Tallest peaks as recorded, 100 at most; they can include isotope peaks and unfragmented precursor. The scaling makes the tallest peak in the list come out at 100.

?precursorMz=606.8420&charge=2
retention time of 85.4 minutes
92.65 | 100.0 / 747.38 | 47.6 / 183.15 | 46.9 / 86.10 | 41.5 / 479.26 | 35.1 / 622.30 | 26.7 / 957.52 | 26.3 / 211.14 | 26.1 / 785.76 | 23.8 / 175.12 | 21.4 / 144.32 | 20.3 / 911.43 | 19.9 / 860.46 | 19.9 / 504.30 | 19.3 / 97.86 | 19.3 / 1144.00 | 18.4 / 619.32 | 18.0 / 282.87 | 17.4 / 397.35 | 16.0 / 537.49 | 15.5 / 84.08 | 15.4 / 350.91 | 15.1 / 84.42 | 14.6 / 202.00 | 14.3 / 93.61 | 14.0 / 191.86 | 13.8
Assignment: VGVPLQDVMVR
Confidence in the match: 0.99
PTMs: none; Elemental formula: C53H93N15O15S; Theoretical neutral mass: 1211.6696 Da; Mass error: -0.1 ppm; Intensity explained: 34%
Matched peaks: 86.10 is Imm-L/I | 175.12 is y1 | 479.26 is y8++ | 504.30 is y4 | 619.32 is y5 | 747.38 is y6 | 860.46 is y7 | 957.52 is y8

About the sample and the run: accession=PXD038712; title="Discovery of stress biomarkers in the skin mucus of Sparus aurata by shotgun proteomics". The sample was sourced from Sparus aurata. Sample conditions: material: skin mucus; treatment: hypoxia. Proteins were digested with trypsin. For these measurements the instrument was Q Exactive.